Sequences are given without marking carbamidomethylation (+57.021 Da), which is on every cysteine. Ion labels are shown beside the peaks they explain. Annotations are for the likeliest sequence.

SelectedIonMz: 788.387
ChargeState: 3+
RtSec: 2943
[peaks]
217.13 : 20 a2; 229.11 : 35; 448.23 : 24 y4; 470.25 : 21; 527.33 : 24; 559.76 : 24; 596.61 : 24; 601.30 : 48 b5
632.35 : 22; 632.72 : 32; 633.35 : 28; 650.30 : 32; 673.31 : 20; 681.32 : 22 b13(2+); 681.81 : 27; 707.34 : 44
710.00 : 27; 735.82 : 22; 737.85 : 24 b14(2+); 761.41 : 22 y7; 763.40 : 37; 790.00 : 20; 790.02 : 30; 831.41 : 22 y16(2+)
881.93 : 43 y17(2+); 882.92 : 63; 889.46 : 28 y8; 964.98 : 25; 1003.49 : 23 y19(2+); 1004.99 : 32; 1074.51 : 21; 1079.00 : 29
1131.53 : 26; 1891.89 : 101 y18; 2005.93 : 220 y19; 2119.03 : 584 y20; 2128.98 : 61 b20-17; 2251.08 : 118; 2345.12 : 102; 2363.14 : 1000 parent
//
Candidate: IMLNETSYHGSGAIQEIATEAK, probability 90%
Theoretical neutral mass: 2362.1475 Da | Intensity explained: 72% | Observed mass: 2362.139 Da

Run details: Proteolysis: trypsin.